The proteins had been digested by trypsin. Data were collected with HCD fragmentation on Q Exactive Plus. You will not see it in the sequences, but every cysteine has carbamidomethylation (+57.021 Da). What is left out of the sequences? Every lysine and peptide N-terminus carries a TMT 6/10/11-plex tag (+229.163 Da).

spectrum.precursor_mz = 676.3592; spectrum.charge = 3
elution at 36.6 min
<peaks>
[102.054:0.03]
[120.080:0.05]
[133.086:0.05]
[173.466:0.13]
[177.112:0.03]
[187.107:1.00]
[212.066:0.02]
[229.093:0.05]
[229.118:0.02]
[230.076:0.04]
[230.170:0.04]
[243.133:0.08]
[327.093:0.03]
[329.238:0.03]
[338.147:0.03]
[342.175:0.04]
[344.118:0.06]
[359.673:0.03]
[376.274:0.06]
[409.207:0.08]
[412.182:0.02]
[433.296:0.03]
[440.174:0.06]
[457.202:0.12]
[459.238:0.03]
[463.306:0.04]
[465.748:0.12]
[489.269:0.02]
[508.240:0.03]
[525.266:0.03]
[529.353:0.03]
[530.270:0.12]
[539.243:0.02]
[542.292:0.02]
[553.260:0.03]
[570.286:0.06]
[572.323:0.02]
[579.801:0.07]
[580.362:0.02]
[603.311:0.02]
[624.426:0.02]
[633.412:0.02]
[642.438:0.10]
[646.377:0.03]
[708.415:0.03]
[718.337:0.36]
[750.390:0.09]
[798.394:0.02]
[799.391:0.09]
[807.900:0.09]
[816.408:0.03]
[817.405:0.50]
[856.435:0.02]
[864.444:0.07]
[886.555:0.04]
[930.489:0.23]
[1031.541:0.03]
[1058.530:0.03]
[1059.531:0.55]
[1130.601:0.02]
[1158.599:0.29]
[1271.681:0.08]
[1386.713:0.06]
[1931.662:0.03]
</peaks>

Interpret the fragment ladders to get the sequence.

For the precursor at m/z 676.3592 in charge state 3+, the neutral mass is 2026.056 Da.

Here is the b series, read from the N-terminus and starting from a proton (1.007):
b1 329.238: +328.231 = V with the terminal +229.16
b2 489.269: +160.031 = C(+57.02)
b3 603.311: +114.042 = N
b4 718.337: +115.026 = D
b5 817.405: +99.068 = V
b6 930.489: +113.084 = L/I
b7 1059.531: +129.042 = E
b8 1158.599: +99.068 = V
b9 1271.681: +113.082 = L/I
b10 1386.713: +115.032 = D
Gap from the last b ion to MH+ - H2O: 622.34 = residues left unassigned

Reading, N- to C-terminus: VCNDVLEVLD<gap 622.34> (unresolved stretches are given as masses). Leu and Ile weigh the same, so both are written L.

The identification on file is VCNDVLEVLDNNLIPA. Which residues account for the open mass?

622.34 = NNLIPA (calculated 622.344)
Whole peptide: calculated 2026.061 Da, measured 2026.056.

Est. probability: 99%
Fragment ions: 187.107 [y2] | 329.238 [b1] | 489.269 [b2] | 603.311 [b3] | 718.337 [b4] | 817.405 [b5] | 930.489 [b6] | 1059.531 [b7] | 1158.599 [b8] | 1271.681 [b9] | 1386.713 [b10] | 799.391 [b5-H2O] | 1031.541 [a7] | 1130.601 [a8] | 229.093 [internal NN] | 229.118 [internal EV] | 230.076 [internal ND] | 243.133 [internal LE] | 342.175 [internal NNL] | 344.118 [internal DNN] | 457.202 [internal LDNN] | 102.054 [immonium E] | 230.170 [whole tag]